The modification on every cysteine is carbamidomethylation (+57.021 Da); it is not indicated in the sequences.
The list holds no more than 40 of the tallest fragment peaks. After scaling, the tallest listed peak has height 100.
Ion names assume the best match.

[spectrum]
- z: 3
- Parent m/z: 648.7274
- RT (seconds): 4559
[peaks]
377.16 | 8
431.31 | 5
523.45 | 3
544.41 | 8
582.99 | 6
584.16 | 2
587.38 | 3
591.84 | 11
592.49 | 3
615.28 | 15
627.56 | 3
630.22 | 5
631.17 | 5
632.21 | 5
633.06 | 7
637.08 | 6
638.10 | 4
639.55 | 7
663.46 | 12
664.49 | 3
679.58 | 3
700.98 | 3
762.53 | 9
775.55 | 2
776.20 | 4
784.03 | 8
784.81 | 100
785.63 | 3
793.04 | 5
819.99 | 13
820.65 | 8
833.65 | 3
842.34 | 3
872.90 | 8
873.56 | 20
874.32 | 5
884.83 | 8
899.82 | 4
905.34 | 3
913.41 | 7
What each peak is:
mz,ion
591.84,b12++
615.28,y12++
663.46,y6+
664.49,y6+ M+1
762.53,y7+
833.65,y8+
Call: LGEAPIK(+6)PQGNAVLIAVNK(+6)
Certainty: 0.45
Close rivals: none found
Precursor neutral mass: 1943.160 Da

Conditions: Biological source: Saccharomyces cerevisiae. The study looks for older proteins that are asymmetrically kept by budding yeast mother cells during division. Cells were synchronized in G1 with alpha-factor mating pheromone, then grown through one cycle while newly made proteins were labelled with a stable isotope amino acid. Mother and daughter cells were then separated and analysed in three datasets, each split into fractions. Experimental condition: material: daughter cells; treatment: alpha-factor synchronization; time: one cell cycle after G1 release; fraction: fraction 23. The proteins had been digested by trypsin. The mass spectrometer was LTQ Orbitrap. Fragment m/z values are accurate only to about 0.5.